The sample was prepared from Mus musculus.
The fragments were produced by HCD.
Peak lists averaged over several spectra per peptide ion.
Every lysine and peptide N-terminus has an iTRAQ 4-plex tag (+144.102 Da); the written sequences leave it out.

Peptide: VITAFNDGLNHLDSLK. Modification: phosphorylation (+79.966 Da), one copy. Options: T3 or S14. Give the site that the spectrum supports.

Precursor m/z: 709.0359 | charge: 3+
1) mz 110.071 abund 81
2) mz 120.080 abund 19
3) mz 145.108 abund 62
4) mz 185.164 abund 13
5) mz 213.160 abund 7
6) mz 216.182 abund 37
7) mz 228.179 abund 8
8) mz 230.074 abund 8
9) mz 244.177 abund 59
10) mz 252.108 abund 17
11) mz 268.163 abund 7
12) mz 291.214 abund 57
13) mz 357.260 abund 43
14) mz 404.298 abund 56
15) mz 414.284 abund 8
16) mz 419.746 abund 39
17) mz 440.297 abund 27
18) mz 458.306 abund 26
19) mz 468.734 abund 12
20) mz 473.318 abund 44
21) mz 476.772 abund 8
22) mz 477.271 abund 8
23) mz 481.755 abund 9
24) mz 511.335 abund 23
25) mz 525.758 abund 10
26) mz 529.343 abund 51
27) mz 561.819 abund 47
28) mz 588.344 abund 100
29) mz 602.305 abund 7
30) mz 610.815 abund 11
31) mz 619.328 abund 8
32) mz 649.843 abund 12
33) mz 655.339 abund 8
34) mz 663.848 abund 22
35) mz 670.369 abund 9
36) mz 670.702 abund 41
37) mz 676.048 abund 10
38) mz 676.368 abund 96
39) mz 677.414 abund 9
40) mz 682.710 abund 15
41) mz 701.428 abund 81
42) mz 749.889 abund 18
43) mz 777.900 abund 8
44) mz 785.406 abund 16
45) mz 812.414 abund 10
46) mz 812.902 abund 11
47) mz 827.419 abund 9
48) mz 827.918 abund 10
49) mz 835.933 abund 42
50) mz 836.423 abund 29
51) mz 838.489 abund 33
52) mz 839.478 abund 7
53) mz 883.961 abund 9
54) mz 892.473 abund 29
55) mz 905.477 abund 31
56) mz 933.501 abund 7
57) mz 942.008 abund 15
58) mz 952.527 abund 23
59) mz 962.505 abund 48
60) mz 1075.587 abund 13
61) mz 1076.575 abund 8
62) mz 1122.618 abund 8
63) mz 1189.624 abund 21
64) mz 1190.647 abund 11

The peptide is VITAFNDGLNHLDS[Phospho]LK, with the modification on S14. The assignment to S14 agrees with b4 at 529.343, b7 at 905.477 and b8 at 962.505, while the assignment to T3 does not.

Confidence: near certain
Identified fragments: {"y4-H3PO4": 588.344, "precursor-H3PO4³⁺": 676.368, "immonium H": 110.071, "y5-H3PO4": 701.428, "tag ion": 145.108, "b1": 244.177, "y1": 291.214, "y2": 404.298, "b4": 529.343, "b8": 962.505, "y9-H3PO4²⁺": 561.819, "y3-H3PO4": 473.318, "b2": 357.260, "y14-H3PO4²⁺": 835.933, "y6-H3PO4²⁺": 419.746, "a1": 216.182, "y6-H3PO4": 838.489, "b7": 905.477, "y15-H3PO4²⁺": 892.473, "y14-H3PO4²⁺ 13C": 836.423, "b3-H2O": 440.297, "b3": 458.306, "y7-H3PO4": 952.527, "b4-H2O": 511.335, "b11²⁺": 663.848, "b10": 1189.624, "immonium F": 120.080, "y12-H3PO4²⁺": 749.889, "internal NH": 252.108, "y13-H3PO4²⁺": 785.406, "b9": 1075.587, "y6²⁺": 468.734, "y9²⁺": 610.815, "b14-H3PO4²⁺ 13C": 812.902, "b14-H3PO4²⁺": 812.414, "y7²⁺": 525.758, "y7-H3PO4²⁺ 13C": 477.271, "y7-H3PO4²⁺": 476.772, "b11-NH3²⁺": 655.339, "internal ND": 230.074, "b9 13C": 1076.575, "y10-H3PO4²⁺": 619.328, "y9-H3PO4": 1122.618, "b13²⁺": 777.900, "y9-NH3²⁺": 602.305, "y6-H3PO4 13C": 839.478}